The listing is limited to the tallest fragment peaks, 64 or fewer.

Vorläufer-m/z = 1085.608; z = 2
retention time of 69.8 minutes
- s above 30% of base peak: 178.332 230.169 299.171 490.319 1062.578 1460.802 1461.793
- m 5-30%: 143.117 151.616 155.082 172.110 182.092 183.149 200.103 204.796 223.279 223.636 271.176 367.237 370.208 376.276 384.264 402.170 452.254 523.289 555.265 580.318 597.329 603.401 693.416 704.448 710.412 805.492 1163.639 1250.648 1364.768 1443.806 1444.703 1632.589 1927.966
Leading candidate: QAVLGAGLPISTPC[Carbamidomethyl]TTINK[TMT6plex]
Est. probability: 99%
Modified residues: carbamidomethylation on C14 and a TMT 6/10/11-plex tag on K19
Monoisotopic mass: 2169.2030 Da
Bonds covered: 12 of 18
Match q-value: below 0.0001
Protein: Acetyl-CoA acetyltransferase, mitochondrial (ACAT1, P24752)
Position in protein: 106-124
Species: Homo sapiens
Precursor neutral mass: 2169.201 Da
Order not shown by the fragments: Q1-A2, L4-G7, P9-I10, P13-C14
Ion assignments: 376.276 y1; 490.319 y2; 603.401 y3; 704.448 y4; 805.492 y5; 1062.578 y7; 1163.639 y8; 1250.648 y9; 1460.802 y11; 200.103 b2; 299.171 b3; 597.329 b7; 710.412 b8; 182.092 b2-H2O; 452.254 b5-NH3; 523.289 b6-NH3; 580.318 b7-NH3; 172.110 a2; 271.176 a3; 230.169 tag ion; 1461.793 y11 M+1

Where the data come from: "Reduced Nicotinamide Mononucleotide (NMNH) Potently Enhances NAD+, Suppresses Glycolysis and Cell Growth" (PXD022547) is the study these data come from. The sample is from Homo sapiens. Sample details: material: cultured cells. Digest: trypsin. Spectra from Orbitrap Fusion Lumos, fragmentation method HCD.